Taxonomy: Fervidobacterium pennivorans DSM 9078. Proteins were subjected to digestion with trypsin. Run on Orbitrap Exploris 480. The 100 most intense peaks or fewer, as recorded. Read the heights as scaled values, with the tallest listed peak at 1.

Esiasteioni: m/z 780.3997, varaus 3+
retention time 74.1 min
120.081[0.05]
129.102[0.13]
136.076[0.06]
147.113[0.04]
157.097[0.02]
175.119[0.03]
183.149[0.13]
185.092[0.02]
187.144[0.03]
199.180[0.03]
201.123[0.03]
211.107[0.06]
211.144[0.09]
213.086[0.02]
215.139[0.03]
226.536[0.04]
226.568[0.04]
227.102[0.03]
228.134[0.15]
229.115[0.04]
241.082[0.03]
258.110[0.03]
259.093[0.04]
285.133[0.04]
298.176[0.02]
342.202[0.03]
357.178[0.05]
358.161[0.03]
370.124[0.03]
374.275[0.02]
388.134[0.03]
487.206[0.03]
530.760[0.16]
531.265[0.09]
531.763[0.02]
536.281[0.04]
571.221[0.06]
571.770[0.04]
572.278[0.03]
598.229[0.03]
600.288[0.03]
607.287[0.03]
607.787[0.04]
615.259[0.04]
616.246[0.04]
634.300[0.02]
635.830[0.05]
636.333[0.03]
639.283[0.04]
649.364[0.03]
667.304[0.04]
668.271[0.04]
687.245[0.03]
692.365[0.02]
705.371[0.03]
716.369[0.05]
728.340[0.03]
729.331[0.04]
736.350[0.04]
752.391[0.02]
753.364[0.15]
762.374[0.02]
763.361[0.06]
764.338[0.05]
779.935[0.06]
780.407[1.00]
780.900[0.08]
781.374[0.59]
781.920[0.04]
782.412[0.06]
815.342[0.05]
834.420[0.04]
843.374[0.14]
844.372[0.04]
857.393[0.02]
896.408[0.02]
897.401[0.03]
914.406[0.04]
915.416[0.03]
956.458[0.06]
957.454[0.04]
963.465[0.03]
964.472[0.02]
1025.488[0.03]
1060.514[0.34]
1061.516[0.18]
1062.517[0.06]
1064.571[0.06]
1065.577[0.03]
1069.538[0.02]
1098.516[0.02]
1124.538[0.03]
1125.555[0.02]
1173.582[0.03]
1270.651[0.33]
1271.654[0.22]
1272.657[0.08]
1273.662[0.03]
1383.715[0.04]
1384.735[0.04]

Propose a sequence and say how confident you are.
VQEEEIDILPLPEESEDKVK
Probability correct: 99%

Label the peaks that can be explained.
147.11: y1, 374.28: y3, 705.37: y6, 834.42: y7, 963.47: y8, 1060.51: y9, 530.76: y9 2+, 1270.65: y11, 635.83: y11 2+, 692.37: y12 2+, 228.13: b2, 357.18: b3, 615.26: b5, 728.34: b6, 843.37: b7, 956.46: b8, 1069.54: b9, 129.10: y1-H2O, 211.11: b2-NH3, 598.23: b5-NH3, 342.20: int(IDI), 358.16: int(EID), 370.12: int(EEE-H2O), 388.13: int(EEE), 487.21: int(EEID), 687.25: int(PEESED), 531.27: y9 2+ isotope, 531.76: y9 2+ 2nd isotope, 636.33: y11 2+ isotope, 844.37: b7 isotope, 957.45: b8 isotope, 964.47: y8 isotope, 1061.52: y9 isotope, 1062.52: y9 2nd isotope, 1271.65: y11 isotope, 1272.66: y11 2nd isotope, 1273.66: y11 3rd isotope

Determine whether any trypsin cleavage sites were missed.
Yes: after K18 (1 in all).

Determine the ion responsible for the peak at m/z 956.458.
The identity of the m/z 956.458 peak is b8: the first 8 residues (VQEEEIDI), charge 1+.

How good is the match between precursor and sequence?
m/z calculated: 780.4003. Resulting error: -0.8 ppm.

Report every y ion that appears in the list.
y1, y3, y6, y7, y8, y9, y11 and y12.